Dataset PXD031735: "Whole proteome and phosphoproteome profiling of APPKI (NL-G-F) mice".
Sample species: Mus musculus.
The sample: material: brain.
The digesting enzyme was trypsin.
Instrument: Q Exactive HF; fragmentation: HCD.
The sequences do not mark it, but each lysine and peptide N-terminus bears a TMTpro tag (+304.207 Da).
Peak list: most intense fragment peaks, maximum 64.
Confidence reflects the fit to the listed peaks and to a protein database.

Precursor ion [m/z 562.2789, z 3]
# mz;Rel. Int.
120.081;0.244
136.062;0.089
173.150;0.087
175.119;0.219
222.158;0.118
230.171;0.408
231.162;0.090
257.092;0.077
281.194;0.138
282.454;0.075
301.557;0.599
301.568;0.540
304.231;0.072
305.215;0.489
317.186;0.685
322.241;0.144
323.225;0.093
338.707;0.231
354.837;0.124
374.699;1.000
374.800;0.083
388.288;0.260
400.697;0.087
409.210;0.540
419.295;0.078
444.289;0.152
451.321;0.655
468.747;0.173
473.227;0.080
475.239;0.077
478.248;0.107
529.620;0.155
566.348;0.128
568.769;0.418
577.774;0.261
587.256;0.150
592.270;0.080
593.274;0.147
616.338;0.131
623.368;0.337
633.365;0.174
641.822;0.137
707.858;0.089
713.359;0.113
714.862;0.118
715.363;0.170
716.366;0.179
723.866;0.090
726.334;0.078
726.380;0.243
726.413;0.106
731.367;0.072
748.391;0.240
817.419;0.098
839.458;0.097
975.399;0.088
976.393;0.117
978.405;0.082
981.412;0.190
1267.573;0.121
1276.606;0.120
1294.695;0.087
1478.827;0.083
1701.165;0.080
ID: RGDDS[+79.9663]FGDK
P(correct): 99%
PTMs: phosphorylation on S5; Chemical formula: C56[13C]14H112N15[15N]4O26P; Monoisotopic mass: 1683.8115 Da; Precursor error: +2.0 ppm; Intensity explained: 44%; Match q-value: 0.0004; Measured neutral mass: 1683.815 Da; Residues the ladder does not order: G2-D3, S5-F6
Fragment ions: imm F at 120.081, b1²⁺ at 231.162, intact tag at 305.215, b3²⁺ at 317.186, b4²⁺ at 374.699, b5-H3PO4²⁺ at 409.210, y1 at 451.321, parent-H3PO4³⁺ at 529.620, y2 at 566.348, b8-H3PO4²⁺ at 568.769, b3-NH3 at 616.338, y3 at 623.368, b3 at 633.365, b4-NH3 at 731.367, b4 at 748.391, b5-H3PO4 at 817.419, y5-H3PO4 at 839.458